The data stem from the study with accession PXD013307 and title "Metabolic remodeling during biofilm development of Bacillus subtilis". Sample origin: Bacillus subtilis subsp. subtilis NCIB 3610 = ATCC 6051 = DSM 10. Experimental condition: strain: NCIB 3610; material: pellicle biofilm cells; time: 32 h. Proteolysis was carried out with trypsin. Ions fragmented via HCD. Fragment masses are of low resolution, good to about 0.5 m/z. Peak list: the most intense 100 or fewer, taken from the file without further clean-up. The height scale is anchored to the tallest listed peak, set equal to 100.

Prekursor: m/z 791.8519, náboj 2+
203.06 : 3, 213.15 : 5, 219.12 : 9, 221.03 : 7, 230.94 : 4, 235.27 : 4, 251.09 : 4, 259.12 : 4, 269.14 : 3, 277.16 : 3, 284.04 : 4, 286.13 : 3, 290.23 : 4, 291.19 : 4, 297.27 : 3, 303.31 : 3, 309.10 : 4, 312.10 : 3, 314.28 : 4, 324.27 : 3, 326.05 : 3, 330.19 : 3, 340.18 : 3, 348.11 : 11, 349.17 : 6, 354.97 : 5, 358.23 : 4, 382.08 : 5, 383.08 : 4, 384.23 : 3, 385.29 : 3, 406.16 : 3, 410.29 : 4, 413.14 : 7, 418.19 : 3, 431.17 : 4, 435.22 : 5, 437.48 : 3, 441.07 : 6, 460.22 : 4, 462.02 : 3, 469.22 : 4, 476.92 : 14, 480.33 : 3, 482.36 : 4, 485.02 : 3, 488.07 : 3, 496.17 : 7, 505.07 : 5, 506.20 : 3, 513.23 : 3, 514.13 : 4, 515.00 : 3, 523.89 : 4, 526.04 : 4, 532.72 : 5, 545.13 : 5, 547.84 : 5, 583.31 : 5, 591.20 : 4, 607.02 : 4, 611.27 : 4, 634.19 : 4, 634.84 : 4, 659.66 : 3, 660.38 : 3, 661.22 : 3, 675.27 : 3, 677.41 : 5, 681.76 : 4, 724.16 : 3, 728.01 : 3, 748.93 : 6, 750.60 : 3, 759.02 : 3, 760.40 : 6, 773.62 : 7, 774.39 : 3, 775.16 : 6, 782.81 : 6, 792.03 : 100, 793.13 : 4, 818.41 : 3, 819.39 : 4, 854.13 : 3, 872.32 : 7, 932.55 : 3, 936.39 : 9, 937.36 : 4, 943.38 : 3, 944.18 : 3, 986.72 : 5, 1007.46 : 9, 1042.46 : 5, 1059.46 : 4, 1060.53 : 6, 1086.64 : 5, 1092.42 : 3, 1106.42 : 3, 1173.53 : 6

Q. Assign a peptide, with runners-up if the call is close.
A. AM(ox)EEVAPDLSM(ox)TEK
Conf.: 0.99

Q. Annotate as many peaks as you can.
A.
611.27	y5
936.39	y8
1007.46	y9
1106.42	y10
219.12	b2
348.11	b3
1059.46	b10
259.12	y2-NH3
330.19	b3-H2O
782.81	p-H2O²⁺
937.36	y8 13C

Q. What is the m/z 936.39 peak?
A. m/z 936.39 represents y8, namely the last 8 residues (PDLSMTEK), charge 1+.

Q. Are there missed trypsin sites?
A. It has none.

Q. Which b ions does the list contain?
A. b2, b3 and b10.

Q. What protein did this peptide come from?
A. Uncharacterized oxidoreductase YqkF (yqkF, P54569), residues 235 to 248.